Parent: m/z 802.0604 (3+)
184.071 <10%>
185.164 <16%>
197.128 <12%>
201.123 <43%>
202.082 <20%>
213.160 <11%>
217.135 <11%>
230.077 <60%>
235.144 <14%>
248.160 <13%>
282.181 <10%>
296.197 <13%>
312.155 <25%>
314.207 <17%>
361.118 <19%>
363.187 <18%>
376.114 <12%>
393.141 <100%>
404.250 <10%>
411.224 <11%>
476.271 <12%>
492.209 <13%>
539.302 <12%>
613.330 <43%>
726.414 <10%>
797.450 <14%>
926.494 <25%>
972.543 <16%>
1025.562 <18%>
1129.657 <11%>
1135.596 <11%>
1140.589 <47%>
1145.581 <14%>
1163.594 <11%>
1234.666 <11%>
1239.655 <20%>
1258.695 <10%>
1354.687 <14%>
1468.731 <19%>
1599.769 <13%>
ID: NDYVISIMNDVDVEAIHLSEK
Probability: 99%
Modifications: none; Elemental formula: C104H166N26O37S; Theoretical neutral mass: 2403.1628 Da; Precursor mass error: -1.4 ppm; Matched intensity: 73%; Bonds covered: 15 of 20; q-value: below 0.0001; Source protein: N-acetylmuramoyl-L-alanine amidase (amiB, Q8KGB4); Protein positions: 274-294; Order taken from the database: N1-D2, I5-I7, S19-K21
Peak annotations: 363.187 [y3] | 476.271 [y4] | 613.330 [y5] | 726.414 [y6] | 797.450 [y7] | 926.494 [y8] | 1025.562 [y9] | 1140.589 [y10] | 1239.655 [y11] | 1354.687 [y12] | 1468.731 [y13] | 1599.769 [y14] | 230.077 [b2] | 393.141 [b3] | 492.209 [b4] | 376.114 [b3-NH3] | 202.082 [a2] | 185.164 [VI-CO internal] | 201.123 [IS internal] | 213.160 [VI internal] | 296.197 [ISI-H2O internal] | 314.207 [ISI internal] | 361.118 [MND internal]

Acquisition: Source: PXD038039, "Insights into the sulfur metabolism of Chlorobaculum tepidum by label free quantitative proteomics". Biological source: Chlorobaculum tepidum TLS. Recorded for this sample: material: whole cell lysate; time: 20 hours post incubation. The digestion used trypsin. The method of fragmentation was HCD.